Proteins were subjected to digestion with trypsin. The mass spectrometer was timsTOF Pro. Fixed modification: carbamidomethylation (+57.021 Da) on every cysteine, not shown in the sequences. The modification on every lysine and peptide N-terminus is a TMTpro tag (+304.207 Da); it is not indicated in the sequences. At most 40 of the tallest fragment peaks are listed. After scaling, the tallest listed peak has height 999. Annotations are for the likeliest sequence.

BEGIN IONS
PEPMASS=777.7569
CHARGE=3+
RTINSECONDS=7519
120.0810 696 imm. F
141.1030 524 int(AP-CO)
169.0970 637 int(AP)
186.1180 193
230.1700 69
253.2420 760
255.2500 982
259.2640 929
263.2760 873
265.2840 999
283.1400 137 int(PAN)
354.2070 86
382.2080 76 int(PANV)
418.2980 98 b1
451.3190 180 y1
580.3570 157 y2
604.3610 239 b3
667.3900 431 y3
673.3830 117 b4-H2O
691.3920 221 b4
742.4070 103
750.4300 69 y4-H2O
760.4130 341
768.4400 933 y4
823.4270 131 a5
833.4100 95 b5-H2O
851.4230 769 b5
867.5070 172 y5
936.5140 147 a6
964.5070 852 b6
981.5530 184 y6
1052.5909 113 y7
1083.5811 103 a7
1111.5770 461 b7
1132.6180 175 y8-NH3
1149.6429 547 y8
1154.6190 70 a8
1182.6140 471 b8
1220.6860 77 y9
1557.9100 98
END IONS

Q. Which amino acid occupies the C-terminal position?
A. K (lysine).

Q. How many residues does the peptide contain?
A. 16 residues long.

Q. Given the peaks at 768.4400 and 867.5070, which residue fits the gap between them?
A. Observed difference: 99.0670. Matching residue: valine (V). Residue mass: 99.0684.

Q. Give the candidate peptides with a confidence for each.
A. LGESCLFAPANVTSEK
Assignment confidence: firm, 99%